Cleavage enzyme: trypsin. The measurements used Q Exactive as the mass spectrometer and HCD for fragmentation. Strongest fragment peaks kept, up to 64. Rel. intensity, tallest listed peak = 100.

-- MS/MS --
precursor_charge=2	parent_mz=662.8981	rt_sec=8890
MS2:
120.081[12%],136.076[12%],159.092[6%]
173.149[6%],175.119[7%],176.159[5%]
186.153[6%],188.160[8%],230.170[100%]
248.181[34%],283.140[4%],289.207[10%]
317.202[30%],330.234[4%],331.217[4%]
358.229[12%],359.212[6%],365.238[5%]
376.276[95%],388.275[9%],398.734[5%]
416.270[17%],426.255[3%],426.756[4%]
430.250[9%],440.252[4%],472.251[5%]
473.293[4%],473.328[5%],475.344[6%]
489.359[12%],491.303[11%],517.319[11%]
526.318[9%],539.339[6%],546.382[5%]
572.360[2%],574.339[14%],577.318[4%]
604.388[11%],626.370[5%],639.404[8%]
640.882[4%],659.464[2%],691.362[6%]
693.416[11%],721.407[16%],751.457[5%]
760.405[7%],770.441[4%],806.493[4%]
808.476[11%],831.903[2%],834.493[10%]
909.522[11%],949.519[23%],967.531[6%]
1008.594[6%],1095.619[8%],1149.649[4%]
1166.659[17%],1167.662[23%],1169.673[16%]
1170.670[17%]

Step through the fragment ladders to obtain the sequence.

With m/z 662.8981 and charge 2+, the precursor has a neutral mass of 1323.782 Da.

y series | from C-terminus | start H2O + H+ (19.018):
y1 376.276: +357.258 = K(+229.16)
y2 491.303: +115.027 = D
y3 604.388: +113.085 = L/I
y4 751.457: +147.069 = F
y5 808.476: +57.019 = G
y6 909.522: +101.046 = T
y7 1008.594: +99.072 = V
Subtract the last y ion from the whole peptide (MH+): 316.19 = S with the terminal +229.16

In the b series, reading runs from the N-terminus and begins at a proton (1.007):
b1 317.202: +316.195 = S with the terminal +229.16
b2 416.270: +99.068 = V
b3 517.319: +101.049 = T
b4 574.339: +57.020 = G
b5 721.407: +147.068 = F
b6 834.493: +113.086 = L/I
b7 949.519: +115.026 = D
Last b -> MH+ - H2O (whole peptide): 357.26 = K(+229.16)

Sequence matched: [TMT6plex]-SVTGFLDK[TMT6plex] (theoretical mass 1323.780 Da). Note that the steps do not separate L from I.

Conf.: confident
Marked peaks: Imm-F (120.081) | tag ion (230.170) | a1 (289.207) | b1 (317.202) | y1 (376.276) | a2 (388.275) | b2 (416.270) | y2-18 (473.293) | y2 (491.303) | b3 (517.319) | b4 (574.339) | y3 (604.388) | a5 (693.416) | b5 (721.407) | y4 (751.457) | a6 (806.493) | y5 (808.476) | b6 (834.493) | y6 (909.522) | b7 (949.519) | y7 (1008.594)